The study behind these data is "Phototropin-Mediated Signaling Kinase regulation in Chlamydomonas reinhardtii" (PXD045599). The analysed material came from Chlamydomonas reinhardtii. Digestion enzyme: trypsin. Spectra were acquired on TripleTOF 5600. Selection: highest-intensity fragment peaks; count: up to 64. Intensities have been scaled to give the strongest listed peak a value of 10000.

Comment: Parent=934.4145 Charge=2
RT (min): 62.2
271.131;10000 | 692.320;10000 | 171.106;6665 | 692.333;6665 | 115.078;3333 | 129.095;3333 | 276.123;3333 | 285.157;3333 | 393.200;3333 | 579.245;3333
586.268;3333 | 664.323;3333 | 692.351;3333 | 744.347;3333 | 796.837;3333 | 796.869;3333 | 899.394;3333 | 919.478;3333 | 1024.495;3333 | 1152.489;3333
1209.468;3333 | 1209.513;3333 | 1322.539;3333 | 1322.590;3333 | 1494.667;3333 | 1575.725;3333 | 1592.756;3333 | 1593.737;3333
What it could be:
- KDDGYISEDEGLGNVAAD [probable, 90%]
Modified residues: none | Theoretical neutral mass: 1866.8119 Da | Cleavages seen: 6 of 17 | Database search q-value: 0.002 | Source protein: Uncharacterized protein (CHLRE_07g340200v5, A8ITK6) | Protein positions: 44-61 | Species: Chlamydomonas reinhardtii | Observed mass: 1866.814 Da | Stretches of unproven order: K1-Y5, S7-E10, G13-V15, A16-D18
Peaks accounted for: y3 276.123, internal LGN 285.157, b5 579.245, b6 692.333, b15^2+ 796.869, b10 1152.489, b11 1209.513, b12 1322.590, b15-NH3 1575.725, b15 1592.756